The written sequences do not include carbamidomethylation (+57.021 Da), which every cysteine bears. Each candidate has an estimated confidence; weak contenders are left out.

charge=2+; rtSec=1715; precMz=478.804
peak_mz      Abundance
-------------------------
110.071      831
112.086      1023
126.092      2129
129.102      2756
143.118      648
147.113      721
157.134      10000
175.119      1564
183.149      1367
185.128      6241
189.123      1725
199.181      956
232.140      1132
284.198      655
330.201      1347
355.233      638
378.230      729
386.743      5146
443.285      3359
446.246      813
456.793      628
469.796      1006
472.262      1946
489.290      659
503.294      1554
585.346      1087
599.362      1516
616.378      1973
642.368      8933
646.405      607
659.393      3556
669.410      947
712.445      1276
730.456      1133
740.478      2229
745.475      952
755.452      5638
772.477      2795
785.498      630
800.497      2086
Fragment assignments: 175.119 -> y1 +R; 232.140 -> y2 +G; 489.290 -> y4 +TR; 659.393 -> y6 +GL; 330.201 -> y6^2; 772.477 -> y7 +L; 386.743 -> y7^2; 443.285 -> y8^2 +L; 185.128 -> b2 +AL; 355.233 -> b4 +LG; 472.262 -> y4-NH3; 585.346 -> y5-NH3; 642.368 -> y6-NH3; 755.452 -> y7-NH3; 378.230 -> y7-NH3^2; 157.134 -> a2; 469.796 -> p-H2O^2; 284.198 -> int. LLG; 112.086 -> imm(R-NH3)
Peptide candidates: {"ALLGLTRGR": "confident"}
Chemical formula: C41H77N15O11
Calculated mass: 955.5927 Da
Explained intensity: 68%
Observed mass: 955.593 Da
Order not shown by the fragments: T6-R7

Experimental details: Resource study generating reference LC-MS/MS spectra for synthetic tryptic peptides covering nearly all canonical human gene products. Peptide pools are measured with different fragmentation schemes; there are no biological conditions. The sample: run type: standard. Method used for fragmentation: HCD. Source: synthetic peptides.